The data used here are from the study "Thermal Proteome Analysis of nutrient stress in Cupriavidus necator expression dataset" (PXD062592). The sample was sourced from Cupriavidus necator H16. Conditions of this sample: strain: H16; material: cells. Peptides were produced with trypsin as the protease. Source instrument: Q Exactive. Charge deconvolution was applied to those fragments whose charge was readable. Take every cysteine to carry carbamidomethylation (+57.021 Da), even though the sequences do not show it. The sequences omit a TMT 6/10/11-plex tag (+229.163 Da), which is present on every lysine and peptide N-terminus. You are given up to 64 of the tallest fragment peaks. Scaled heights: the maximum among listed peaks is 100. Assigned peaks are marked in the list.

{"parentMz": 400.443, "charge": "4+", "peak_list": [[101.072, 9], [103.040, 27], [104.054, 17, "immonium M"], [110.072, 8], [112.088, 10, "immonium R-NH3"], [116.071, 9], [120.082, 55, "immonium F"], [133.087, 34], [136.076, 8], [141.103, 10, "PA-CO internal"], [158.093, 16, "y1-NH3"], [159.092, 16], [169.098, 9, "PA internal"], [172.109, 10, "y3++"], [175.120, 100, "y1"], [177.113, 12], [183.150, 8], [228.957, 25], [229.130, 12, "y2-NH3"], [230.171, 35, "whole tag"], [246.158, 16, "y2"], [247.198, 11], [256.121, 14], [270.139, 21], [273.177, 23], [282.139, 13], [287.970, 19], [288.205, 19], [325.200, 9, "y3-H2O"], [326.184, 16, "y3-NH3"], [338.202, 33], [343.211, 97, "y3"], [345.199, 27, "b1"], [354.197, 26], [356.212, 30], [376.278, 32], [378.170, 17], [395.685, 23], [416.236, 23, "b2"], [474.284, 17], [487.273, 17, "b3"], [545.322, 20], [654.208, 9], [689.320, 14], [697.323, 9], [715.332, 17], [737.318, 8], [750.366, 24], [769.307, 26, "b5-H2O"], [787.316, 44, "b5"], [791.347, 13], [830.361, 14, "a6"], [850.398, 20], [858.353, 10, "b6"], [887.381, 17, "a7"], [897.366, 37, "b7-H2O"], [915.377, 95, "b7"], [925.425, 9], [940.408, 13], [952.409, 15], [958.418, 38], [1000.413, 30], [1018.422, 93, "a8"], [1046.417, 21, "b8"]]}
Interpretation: DAAFDAGMPIPAR plus a calcium ion in place of two protons (+37.947 Da), site not determined 90%
Protein: Amino acid aldolase or racemase (H16_B1211, Q0K1X3)
Organism: Cupriavidus necator